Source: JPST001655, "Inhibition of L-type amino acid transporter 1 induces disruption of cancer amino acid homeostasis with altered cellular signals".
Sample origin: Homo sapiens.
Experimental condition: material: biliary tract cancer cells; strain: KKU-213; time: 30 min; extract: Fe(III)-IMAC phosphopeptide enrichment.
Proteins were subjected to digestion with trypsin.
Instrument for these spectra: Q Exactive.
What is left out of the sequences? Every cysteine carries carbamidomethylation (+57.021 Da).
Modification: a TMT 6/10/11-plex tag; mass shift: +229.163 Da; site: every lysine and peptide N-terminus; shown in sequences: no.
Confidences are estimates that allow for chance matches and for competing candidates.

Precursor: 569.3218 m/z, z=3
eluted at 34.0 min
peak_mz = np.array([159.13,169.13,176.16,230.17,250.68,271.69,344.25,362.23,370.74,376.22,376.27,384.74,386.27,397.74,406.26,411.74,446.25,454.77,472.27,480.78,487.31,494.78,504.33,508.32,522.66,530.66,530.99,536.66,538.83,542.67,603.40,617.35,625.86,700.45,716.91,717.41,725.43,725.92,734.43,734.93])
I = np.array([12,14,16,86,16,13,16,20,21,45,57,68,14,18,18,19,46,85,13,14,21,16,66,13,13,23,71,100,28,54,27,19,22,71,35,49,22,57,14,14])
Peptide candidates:
- RRPEAS[+79.9663]PVQK [99%]
PTMs: phosphorylation on S6
Formula: C65[13C]8H127N20[15N]2O22P
Theoretical neutral mass: 1704.9442 Da
Intensity explained: 50%
Backbone bonds with an ion: 7 of 9
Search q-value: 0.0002
Source protein: MAP7 domain-containing protein 1 (MAP7D1, Q3KQU3)
Stretches of unproven order: P3-E4, A5-S6
Fragment ions: y(1) 376.27 | y(2) 504.33 | y(3) 603.40 | y(4) 700.45 | b(1) 386.27 | b(2)++ 271.69 | b(4)++ 384.74 | y(2)-NH3 487.31 | b(4)-NH3++ 376.22 | b(5)-NH3++ 411.74 | b(6)-H3PO4++ 454.77 | precursor-H3PO4+++ 536.66 | cleaved tag 230.17